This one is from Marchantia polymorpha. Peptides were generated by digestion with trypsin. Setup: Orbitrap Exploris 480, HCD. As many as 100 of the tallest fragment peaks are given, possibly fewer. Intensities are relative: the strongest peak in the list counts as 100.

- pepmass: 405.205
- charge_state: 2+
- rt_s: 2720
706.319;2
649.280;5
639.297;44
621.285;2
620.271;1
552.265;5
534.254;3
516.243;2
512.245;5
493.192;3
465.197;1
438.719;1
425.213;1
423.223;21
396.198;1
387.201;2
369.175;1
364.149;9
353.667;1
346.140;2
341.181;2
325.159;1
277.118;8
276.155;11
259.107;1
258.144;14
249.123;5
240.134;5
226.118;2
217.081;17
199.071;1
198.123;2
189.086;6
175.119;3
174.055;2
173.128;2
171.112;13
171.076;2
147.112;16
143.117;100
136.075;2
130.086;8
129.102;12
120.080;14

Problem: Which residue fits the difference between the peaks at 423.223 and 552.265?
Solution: Difference 129.042, in line with glutamate (E) (residue mass 129.043).

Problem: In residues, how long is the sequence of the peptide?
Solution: Residue count: 7.

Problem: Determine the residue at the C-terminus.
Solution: Lysine (K).

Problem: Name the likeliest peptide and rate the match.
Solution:
  GLSEFEK | 99%

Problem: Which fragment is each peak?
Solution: 147.112 [y1], 276.155 [y2], 423.223 [y3], 552.265 [y4], 639.297 [y5], 171.112 [b2], 258.144 [b3], 534.254 [b5], 129.102 [y1-H2O], 130.086 [y1-NH3], 621.285 [y5-H2O], 240.134 [b3-H2O], 369.175 [b4-H2O], 516.243 [b5-H2O], 143.117 [a2], 396.198 [precursor-H2O^2+], 189.086 [int. SE-CO], 199.071 [int. SE-H2O], 217.081 [int. SE], 249.123 [int. EF-CO], 259.107 [int. EF-H2O], 277.118 [int. EF], 346.140 [int. SEF-H2O], 364.149 [int. SEF], 493.192 [int. SEFE], 120.080 [imm F]

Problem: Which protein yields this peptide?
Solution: Uncharacterized protein (AXG93_163s1270, A0A176VCA7), residues 538 to 544.

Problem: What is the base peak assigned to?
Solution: The peak at m/z 143.117 comes from a2, that is, the first 2 residues (GL), charge 1+, minus CO.